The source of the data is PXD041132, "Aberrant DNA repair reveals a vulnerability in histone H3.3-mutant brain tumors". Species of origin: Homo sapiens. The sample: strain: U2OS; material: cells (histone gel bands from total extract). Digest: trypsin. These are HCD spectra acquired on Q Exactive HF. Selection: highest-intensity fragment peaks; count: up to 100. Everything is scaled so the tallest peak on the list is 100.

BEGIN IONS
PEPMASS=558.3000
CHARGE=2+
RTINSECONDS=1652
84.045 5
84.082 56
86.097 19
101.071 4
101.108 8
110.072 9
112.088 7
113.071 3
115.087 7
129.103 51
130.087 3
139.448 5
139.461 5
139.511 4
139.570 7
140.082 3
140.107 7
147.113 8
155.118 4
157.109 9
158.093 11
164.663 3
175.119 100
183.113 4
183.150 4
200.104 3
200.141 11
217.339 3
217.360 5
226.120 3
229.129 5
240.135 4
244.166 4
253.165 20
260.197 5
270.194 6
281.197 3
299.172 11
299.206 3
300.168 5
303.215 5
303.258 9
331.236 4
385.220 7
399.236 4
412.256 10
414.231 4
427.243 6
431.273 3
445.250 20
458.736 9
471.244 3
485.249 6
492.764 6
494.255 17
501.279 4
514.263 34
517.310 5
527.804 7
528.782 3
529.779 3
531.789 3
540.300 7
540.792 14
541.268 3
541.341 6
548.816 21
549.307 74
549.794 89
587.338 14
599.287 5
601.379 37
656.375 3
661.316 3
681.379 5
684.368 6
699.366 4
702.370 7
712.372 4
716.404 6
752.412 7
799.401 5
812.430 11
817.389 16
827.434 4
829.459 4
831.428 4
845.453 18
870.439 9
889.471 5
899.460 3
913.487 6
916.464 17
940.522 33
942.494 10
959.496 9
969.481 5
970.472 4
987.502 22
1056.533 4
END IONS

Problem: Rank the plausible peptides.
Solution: KAVDDFRHK
Certainty: very high

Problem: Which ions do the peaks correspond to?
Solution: {"p-NH3++": 549.79, "imm(K-NH3)": 84.08, "y1-H2O": 129.10, "y8": 987.50, "y8++": 494.26, "y7": 916.46, "y6": 817.39, "y4": 587.34, "b2": 200.14, "y7++": 458.74, "imm(H)": 110.07, "y1": 147.11, "a1": 101.11, "y5": 702.37, "imm(R-NH3)": 112.09, "y5-H2O": 684.37, "b8++": 485.25, "b8": 969.48, "b4": 414.23, "y8-NH3": 970.47, "b2-NH3": 183.11, "y1-NH3": 130.09, "b3": 299.21, "b3-H2O": 281.20}
Another precursor seems to contribute: LREDGIQKR [z=2] - y1 175.12, b2 270.19, y2 303.22, b3 399.24, y3 431.27, b4 514.26, y5 601.38, y6 716.40, b7 812.43, y7 845.45, b8 940.52